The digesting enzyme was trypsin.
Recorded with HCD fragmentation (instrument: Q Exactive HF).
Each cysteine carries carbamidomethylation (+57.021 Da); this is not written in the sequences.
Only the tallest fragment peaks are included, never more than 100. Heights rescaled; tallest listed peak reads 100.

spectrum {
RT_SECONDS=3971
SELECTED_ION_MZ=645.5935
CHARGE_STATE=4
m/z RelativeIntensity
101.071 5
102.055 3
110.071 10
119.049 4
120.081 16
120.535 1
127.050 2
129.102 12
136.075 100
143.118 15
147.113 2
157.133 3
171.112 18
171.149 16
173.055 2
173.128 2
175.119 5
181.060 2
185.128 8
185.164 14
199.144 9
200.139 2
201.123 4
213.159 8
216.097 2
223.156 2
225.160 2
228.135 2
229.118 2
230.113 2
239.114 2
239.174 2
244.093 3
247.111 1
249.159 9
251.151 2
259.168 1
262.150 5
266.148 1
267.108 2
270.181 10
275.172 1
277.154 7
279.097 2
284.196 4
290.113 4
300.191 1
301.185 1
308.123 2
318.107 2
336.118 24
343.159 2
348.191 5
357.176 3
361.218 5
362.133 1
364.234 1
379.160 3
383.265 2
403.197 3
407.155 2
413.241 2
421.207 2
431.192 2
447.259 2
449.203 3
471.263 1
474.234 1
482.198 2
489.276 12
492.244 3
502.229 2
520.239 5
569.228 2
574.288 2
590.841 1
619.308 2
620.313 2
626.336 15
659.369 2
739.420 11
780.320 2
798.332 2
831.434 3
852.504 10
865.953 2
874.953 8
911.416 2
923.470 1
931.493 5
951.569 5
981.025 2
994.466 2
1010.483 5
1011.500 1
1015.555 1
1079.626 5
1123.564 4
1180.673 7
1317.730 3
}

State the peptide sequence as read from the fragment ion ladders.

Given a precursor m/z of 645.5935 and a charge of 4+, the neutral mass equals 2578.345 Da.

Starting from water plus a proton (19.018), the y series reads from the C-terminus:
y1 175.119: +156.101 = R
y2 262.150: +87.031 = S
y3 361.218: +99.068 = V
y4 489.276: +128.058 = Q
y5 626.336: +137.060 = H
y6 739.420: +113.084 = L/I
y7 852.504: +113.084 = L/I
y8 951.569: +99.065 = V
y9 1079.626: +128.057 = Q
y10 1180.673: +101.047 = T
y11 1317.730: +137.057 = H
Subtracting the last y ion from MH+: 1261.62 = a gap, left open

Here is the b series, read from the N-terminus and starting from a proton (1.007):
b2 173.055: +172.048 = possibly D + G
b3 336.118: +163.063 = Y
b4 449.203: +113.085 = L/I
b5 520.239: +71.036 = A
b6 619.308: +99.069 = V

Given the precursor mass, the b ion at 619.308 and the y ion at 1317.730 break bonds that are 643.32 apart: a gap, left open

From these steps alone: [172.048]YLAV[643.32]HTQVLLHQVSR. I and L are not distinguished.

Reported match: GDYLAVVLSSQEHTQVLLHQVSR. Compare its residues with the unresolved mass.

GD weighs 172.048, for the gap of 172.048.
VLSSQE weighs 643.318, for the gap of 643.32.
The whole peptide comes to 2578.350 Da, against 2578.345 measured.

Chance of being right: 99%
Assignments:
| m/z | ion |
|---|---|
| 136.075 | imm Y |
| 336.118 | b3 |
| 171.112 | AV internal |
| 171.149 | VV-CO internal |
| 626.336 | y5 |
| 143.118 | AV-CO internal |
| 185.164 | VL-CO internal |
| 489.276 | y4 |
| 739.420 | y6 |
| 852.504 | y7 |
| 110.071 | imm H |
| 270.181 | AVV internal |
| 249.159 | YL-CO internal |
| 199.144 | VV internal |
| 185.128 | LA internal |
| 213.159 | VL internal |
| 874.953 | y15(2+) |
| 1180.673 | y10 |
| 277.154 | YL internal |
| 175.119 | y1 |
| 931.493 | y16(2+) |
| 951.569 | y8 |
| 520.239 | b5 |
| 1079.626 | y9 |
| 348.191 | YLA internal |
| 262.150 | y2 |
| 101.071 | imm Q |
| 361.218 | y3 |
| 284.196 | LAV internal |
| 201.123 | LS internal |
| 157.133 | LA-CO internal |
| 492.244 | a5 |
| 449.203 | b4 |
| 831.434 | y14(2+) |
| 102.055 | imm E |
| 1317.730 | y11 |
| 173.128 | LS-CO internal |
| 981.025 | y17(2+) |
| 865.953 | y15-H2O(2+) |
| 200.139 | QV-CO internal |
| 421.207 | a4 |
| 173.055 | b2 |
| 279.097 | DY internal |
| 267.108 | EH internal |
| 308.123 | a3 |
| 251.151 | LH internal |
| 659.369 | y11(2+) |
| 223.156 | LH-CO internal |
| 318.107 | b3-H2O |
| 431.192 | b4-H2O |
| 447.259 | YLAV internal |
| 216.097 | SQ internal |
| 619.308 | b6 |
| 228.135 | QV internal |
| 502.229 | b5-H2O |
| 230.113 | TQ internal |
| 383.265 | LAVV internal |
| 482.198 | SQEH internal |
| 239.114 | HT internal |
| 590.841 | y10(2+) |
| 300.191 | VLS internal |
| 364.234 | LLH internal |
| 471.263 | y4-H2O |